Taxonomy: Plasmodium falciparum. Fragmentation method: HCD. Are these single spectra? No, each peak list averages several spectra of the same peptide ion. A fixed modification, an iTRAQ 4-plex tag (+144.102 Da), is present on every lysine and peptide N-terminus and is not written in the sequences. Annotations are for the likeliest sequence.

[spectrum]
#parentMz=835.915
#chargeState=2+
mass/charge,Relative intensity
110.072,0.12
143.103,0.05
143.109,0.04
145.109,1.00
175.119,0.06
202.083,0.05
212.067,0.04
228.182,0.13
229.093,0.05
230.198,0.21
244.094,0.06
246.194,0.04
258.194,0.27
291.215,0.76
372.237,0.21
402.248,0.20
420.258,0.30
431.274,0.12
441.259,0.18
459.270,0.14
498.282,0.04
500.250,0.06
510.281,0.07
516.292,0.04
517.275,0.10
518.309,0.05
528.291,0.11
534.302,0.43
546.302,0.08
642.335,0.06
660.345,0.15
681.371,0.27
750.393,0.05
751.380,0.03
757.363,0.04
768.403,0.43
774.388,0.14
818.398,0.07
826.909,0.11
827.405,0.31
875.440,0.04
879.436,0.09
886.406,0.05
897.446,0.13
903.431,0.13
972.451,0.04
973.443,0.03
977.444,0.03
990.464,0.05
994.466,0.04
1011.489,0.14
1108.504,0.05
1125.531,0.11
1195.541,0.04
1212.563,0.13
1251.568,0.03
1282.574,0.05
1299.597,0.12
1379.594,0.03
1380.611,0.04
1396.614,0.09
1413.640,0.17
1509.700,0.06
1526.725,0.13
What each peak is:
y1 291.215
y2 420.258
y3 534.302
y4 681.371
y5 768.403
y6 897.446
y7 1011.489
y8 1125.531
y9 1212.563
y10 1299.597
y11 1413.640
b1 258.194
b2 372.237
b3 459.270
b4 546.302
b5 660.345
b6 774.388
b7 903.431
b8 990.464
b10 1251.568
b11 1380.611
y2-H2O 402.248
y3-H2O 516.292
y3-NH3 517.275
y5-H2O 750.393
y5-NH3 751.380
y6-H2O 879.436
y7-NH3 994.466
y8-NH3 1108.504
y9-NH3 1195.541
y10-NH3 1282.574
y11-NH3 1396.614
b3-H2O 441.259
b4-H2O 528.291
b5-H2O 642.335
b6-NH3 757.363
b7-NH3 886.406
b8-H2O 972.451
b8-NH3 973.443
a1 230.198
a3 431.274
a4 518.309
a7 875.440
parent-H2O++ 826.909
parent-NH3++ 827.405
int(NS) 202.083
int(NN) 229.093
int(NE) 244.094
cleaved tag 145.109
Peptide matches:
  INSSNNESFNEK, probability 99%
Formula: C64[13C]6H111N19[15N]2O26 | Matched intensity: 89% | Bonds covered: 11 of 11